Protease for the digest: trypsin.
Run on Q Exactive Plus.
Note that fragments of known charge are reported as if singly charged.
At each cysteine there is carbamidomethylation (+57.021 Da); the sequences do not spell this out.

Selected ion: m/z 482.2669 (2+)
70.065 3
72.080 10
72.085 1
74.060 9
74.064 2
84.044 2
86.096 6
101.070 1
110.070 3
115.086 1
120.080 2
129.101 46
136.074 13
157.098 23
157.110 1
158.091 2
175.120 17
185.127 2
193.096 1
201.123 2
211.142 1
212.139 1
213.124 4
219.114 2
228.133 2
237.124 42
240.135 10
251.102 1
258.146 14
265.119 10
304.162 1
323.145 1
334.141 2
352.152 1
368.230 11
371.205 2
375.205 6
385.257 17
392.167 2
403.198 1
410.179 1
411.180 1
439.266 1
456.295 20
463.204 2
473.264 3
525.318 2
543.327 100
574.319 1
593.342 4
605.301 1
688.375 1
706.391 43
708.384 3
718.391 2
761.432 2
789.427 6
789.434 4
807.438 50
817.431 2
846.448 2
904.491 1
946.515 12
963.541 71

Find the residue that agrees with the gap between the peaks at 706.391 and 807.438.
Gap of 101.047 observed, consistent with residue mass 101.048 for threonine (T).

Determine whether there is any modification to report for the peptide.
Modifications to report: none.

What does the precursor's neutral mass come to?
(m/z − 1.00728) × 2 = 962.519 Da.

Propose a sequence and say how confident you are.
GVTYSAPLR (0.99)

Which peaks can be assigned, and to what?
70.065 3 imm(P)
72.080 10 imm(V)
72.085 1 none
74.060 9 imm(T)
74.064 2 none
84.044 2 none
86.096 6 imm(L/I)
101.070 1 none
110.070 3 none
115.086 1 none
120.080 2 none
129.101 46 a2
136.074 13 imm(Y)
157.098 23 b2
157.110 1 y1-H2O
158.091 2 y1-NH3
175.120 17 y1
185.127 2 none
193.096 1 none
201.123 2 int(VT)
211.142 1 none
212.139 1 none
213.124 4 none
219.114 2 none
228.133 2 none
237.124 42 int(TY-CO)
240.135 10 b3-H2O
251.102 1 int(YS)
258.146 14 b3
265.119 10 int(TY)
304.162 1 none
323.145 1 none
334.141 2 int(TYS-H2O)
352.152 1 int(TYS)
368.230 11 y3-NH3
371.205 2 none
375.205 6 none
385.257 17 y3
392.167 2 none
403.198 1 b4-H2O
410.179 1 none
411.180 1 none
439.266 1 y4-NH3
456.295 20 y4
463.204 2 none
473.264 3 prec-H2O²⁺
525.318 2 y5-H2O
543.327 100 y5
574.319 1 none
593.342 4 none
605.301 1 none
688.375 1 y6-H2O
706.391 43 y6
708.384 3 none
718.391 2 none
761.432 2 none
789.427 6 none
789.434 4 none
807.438 50 y7
817.431 2 none
846.448 2 none
904.491 1 none
946.515 12 none
963.541 71 none

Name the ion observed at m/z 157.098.
m/z 157.098 is identified as b2, representing the first 2 residues (GV), charge 1+.

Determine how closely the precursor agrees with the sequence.
theoretical_mz=482.2665; error=+0.7 ppm.